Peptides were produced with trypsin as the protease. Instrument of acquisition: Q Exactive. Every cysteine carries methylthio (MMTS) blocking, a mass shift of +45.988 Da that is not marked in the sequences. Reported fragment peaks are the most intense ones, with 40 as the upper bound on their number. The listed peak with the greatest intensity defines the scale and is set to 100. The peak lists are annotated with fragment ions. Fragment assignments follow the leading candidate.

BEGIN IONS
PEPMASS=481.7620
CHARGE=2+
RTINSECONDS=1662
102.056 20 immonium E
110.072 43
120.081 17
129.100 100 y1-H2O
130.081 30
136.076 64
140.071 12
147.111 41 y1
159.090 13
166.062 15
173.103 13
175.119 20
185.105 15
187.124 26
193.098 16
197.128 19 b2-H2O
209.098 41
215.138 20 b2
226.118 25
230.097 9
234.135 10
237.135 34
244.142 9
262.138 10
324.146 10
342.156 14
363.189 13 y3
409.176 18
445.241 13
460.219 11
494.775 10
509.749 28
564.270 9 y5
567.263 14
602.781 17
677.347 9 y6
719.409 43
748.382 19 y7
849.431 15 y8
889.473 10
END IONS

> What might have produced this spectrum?
ITALNSESK
Reliability: 99%

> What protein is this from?
Citrate synthase (CS, A0A8V1A0Y3), residues 176 to 184.

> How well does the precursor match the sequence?
From the calculated m/z, 481.7613, an error of +1.5 ppm follows.

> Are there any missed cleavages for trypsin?
Zero.